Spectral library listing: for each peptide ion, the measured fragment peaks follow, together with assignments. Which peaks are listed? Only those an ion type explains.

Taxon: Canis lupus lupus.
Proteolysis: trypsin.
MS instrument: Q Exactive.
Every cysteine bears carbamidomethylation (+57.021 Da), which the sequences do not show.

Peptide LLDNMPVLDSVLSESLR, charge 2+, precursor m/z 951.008
169.133;2.7% (internal-PV-CO)
197.128;2.8% (internal-PV)
199.179;6.6% (a2)
227.174;4.8% (b2)
230.076;6.1% (internal-DN)
342.201;3.5% (b3)
343.160;5.2% (internal-LDN)
361.116;5.7% (internal-DNM)
375.233;3.7% (y3)
425.238;2.5% (internal-PVLD)
456.243;8.6% (b4)
474.200;5.7% (internal-LDNM)
494.260;7.1% (y9-H2O^2)
570.258;3.0% (b5-NH3)
587.283;10.0% (b5)
591.308;6.5% (y5)
657.864;6.7% (y12^2)
704.393;6.1% (y6)
803.462;2.9% (y7)
890.494;11.8% (y8)
1005.516;14.2% (y9)
1118.601;15.5% (y10)
1217.670;6.0% (y11)
1314.721;100.0% (y12)
1445.761;5.6% (y13)
1559.800;3.3% (y14)
1674.832;5.7% (y15)
Assignment confidence: near certain

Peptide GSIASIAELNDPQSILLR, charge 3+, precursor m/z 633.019
173.128;14.7% (internal-SI-CO)
175.118;15.7% (y1)
201.086;19.2% (internal-AE)
201.122;15.5% (internal-SI)
226.118;8.8% (internal-PQ)
240.133;23.8% (b3-H2O)
258.144;21.9% (b3)
288.202;8.6% (y2)
401.285;15.1% (y3)
405.251;9.3% (y7-NH3^2)
413.758;28.2% (y7^2)
472.201;8.0% (internal-ELND)
514.369;9.8% (y4)
601.402;43.8% (y5)
711.363;9.0% (b8-H2O)
729.460;19.5% (y6)
826.512;100.0% (y7)
941.534;16.6% (y8)
1055.578;24.7% (y9)
1168.673;12.8% (y10)
Assignment confidence: near certain